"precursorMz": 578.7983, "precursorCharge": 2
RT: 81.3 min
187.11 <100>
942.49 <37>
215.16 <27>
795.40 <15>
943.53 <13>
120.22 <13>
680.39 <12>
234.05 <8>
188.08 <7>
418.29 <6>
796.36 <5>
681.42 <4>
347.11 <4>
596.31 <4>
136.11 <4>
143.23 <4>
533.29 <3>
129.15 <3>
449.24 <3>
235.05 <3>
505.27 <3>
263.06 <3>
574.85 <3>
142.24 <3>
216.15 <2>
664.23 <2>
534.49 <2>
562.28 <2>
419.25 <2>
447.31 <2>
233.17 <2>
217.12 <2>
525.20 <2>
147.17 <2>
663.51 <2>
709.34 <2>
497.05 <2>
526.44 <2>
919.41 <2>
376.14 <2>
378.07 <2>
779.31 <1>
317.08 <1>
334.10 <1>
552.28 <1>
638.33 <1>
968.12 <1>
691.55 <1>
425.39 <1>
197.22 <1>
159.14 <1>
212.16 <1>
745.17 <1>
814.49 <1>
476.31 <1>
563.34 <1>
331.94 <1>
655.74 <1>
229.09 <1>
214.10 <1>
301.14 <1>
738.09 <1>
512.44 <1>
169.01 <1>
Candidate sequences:
1) TLFDFDALSK [99%]
Molecular formula: C54H81N11O17; Monoisotopic mass: 1155.5812 Da; From protein: phosphoglucomutase (alpha-D-glucose-1,6-bisphosphate-dependent) (pgm, A0A2N9AQ57); Position in protein: 191-200; Organism: Methylorubrum extorquens; Observed mass: 1155.582 Da
Peaks accounted for: 234.05: y2, 347.11: y3, 418.29: y4, 533.29: y5, 680.39: y6, 795.40: y7, 942.49: y8, 215.16: b2, 129.15: y1-H2O, 187.11: a2, 449.24: a4, 596.31: a5, 120.22: Imm-F, 419.25: y4 M+1, 681.42: y6 M+1, 796.36: y7 M+1, 943.53: y8 M+1

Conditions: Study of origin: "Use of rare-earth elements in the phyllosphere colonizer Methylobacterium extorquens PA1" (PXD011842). The sample under study is from Methylorubrum extorquens PA1. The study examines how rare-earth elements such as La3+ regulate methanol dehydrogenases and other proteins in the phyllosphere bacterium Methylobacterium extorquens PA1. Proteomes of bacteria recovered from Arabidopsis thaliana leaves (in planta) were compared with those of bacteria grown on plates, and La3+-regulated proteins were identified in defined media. Sample conditions: strain: PA1; material: bacterial cells. Digestion enzyme: trypsin. Fragmentation was carried out by HCD, with Orbitrap Fusion as the instrument. Fragment masses are of low resolution, good to about 0.5 m/z.